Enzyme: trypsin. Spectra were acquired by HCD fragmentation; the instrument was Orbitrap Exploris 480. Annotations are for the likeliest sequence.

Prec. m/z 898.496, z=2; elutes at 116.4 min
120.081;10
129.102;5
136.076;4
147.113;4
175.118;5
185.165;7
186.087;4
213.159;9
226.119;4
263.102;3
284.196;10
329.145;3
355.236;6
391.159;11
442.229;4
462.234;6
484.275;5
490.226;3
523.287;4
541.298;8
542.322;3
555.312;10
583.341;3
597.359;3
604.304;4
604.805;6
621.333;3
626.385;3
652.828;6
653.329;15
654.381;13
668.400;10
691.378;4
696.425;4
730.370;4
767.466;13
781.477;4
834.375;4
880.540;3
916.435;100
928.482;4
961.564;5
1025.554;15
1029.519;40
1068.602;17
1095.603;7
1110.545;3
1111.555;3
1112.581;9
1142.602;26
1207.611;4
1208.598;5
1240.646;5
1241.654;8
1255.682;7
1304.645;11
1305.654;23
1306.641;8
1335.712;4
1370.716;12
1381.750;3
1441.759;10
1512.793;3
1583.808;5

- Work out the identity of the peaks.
  y1: 175.12
a2: 185.17
b2: 213.16
b3: 284.20
internal AAAD: 329.15
b4: 355.24
b6-H2O: 523.29
b6: 541.30
a7: 626.39
b7: 654.38
b8: 767.47
b9: 880.54
y8: 916.44
y9: 1029.52
y10: 1142.60
y11: 1255.68
y12: 1370.72
y13: 1441.76
y14: 1512.79
y15: 1583.81

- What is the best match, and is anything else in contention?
    LVAAADLLLPSGEELER, near certain, 99%

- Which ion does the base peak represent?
  The ion y8 accounts for m/z 916.435: the last 8 residues (PSGEELER), charge 1+.